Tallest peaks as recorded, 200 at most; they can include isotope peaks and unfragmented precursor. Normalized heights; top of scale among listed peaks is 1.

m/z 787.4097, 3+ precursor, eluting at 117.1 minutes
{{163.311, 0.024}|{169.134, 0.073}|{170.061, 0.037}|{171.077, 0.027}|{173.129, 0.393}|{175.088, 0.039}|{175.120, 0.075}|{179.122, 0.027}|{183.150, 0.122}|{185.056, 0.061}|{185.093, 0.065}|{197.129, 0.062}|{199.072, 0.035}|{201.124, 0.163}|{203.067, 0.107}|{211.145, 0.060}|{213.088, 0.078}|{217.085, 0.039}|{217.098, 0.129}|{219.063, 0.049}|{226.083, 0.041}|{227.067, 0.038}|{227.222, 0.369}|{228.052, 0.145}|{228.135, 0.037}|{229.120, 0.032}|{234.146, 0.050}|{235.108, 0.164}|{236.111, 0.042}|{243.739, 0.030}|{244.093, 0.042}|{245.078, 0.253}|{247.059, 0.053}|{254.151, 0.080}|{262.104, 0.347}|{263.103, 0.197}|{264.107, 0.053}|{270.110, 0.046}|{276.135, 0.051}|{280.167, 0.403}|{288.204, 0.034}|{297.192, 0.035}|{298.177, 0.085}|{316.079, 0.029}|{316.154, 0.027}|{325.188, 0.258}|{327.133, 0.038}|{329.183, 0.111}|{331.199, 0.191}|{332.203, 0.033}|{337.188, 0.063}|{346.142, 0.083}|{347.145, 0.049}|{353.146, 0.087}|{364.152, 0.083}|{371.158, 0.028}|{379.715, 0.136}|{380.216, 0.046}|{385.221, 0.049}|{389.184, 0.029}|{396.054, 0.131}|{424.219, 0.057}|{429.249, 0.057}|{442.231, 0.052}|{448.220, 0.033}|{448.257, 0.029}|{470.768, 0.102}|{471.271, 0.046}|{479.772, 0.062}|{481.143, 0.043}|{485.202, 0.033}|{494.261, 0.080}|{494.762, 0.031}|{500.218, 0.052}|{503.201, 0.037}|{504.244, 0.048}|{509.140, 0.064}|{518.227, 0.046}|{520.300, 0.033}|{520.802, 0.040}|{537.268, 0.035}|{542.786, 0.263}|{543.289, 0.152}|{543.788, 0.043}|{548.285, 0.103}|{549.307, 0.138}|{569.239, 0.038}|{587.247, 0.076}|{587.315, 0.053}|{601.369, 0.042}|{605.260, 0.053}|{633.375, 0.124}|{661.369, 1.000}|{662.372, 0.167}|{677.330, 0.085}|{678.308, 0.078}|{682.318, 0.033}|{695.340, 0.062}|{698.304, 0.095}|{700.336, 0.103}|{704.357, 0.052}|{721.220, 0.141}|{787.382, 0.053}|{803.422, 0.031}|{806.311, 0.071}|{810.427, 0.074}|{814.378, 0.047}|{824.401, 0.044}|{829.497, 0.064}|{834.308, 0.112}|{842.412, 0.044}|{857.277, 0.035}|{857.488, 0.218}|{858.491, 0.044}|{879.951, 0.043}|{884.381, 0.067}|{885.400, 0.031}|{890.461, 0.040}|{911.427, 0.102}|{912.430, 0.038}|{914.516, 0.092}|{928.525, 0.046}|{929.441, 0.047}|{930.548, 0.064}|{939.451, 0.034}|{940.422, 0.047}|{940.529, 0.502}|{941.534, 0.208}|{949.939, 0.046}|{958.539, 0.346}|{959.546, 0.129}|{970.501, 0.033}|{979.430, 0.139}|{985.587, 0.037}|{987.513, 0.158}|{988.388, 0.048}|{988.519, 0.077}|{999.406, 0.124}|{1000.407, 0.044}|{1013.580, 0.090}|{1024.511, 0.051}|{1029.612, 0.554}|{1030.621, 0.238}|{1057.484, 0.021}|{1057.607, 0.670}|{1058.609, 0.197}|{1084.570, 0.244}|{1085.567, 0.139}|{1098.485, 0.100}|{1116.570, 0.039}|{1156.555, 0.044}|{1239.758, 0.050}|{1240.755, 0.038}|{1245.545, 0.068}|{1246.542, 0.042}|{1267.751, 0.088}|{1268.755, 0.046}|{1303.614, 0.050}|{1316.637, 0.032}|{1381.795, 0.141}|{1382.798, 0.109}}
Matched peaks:
- 262.104: y2+ +NE
- 1303.614: y12+
- 385.221: b3+ +RDI
- 548.285: b4+ +Y
- 661.369: b5+ +L
- 379.715: b6++ +P
- 857.488: b7+ +V
- 429.249: b7++
- 958.539: b8+ +T
- 479.772: b8++
- 1057.607: b9+ +V
- 1267.751: b11+ +PI
- 1381.795: b12+ +N
- 244.093: y2-H2O+
- 245.078: y2-NH3+
- 940.529: b8-H2O+
- 470.768: b8-H2O++
- 520.300: b9-H2O++
- 633.375: a5+
- 829.497: a7+
- 930.548: a8+
- 1029.612: a9+
- 1239.758: a11+
- 270.110: int PDG
- 280.167: int PVT-H2O
- 298.177: int PVT
- 325.188: int PIN
- 327.133: int NPD
- 371.158: int PDGT
- 518.227: int PDGTF
- 537.268: int PINPD
- 605.260: int PDGTFS
- 380.216: b6++ iso1
- 471.271: b8-H2O++ iso1
- 520.802: b9-H2O++ iso1
- 662.372: b5+ iso1
- 858.491: b7+ iso1
- 941.534: b8-H2O+ iso1
- 959.546: b8+ iso1
- 1030.621: a9+ iso1
- 1058.609: b9+ iso1
- 1240.755: a11+ iso1
- 1268.755: b11+ iso1
- 1382.798: b12+ iso1
Ranking:
1) RDIYLPVTVPINPDGTFSINE	99%
Modifications: none; Chemical formula: C107H166N26O34; Mass error: +0.5 ppm; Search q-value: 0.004; Source protein: Vitellogenin 6 precursor (vtg6, A0A8M1NG90); Species: Danio rerio; Measured neutral mass: 2359.207 Da; Residues the ladder does not order: R1-I3, P10-I11, P13-I19, N20-E21

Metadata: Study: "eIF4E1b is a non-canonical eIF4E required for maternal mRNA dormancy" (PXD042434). The biological material was derived from Danio rerio. The digest was prepared with trypsin. Fragmentation method: HCD.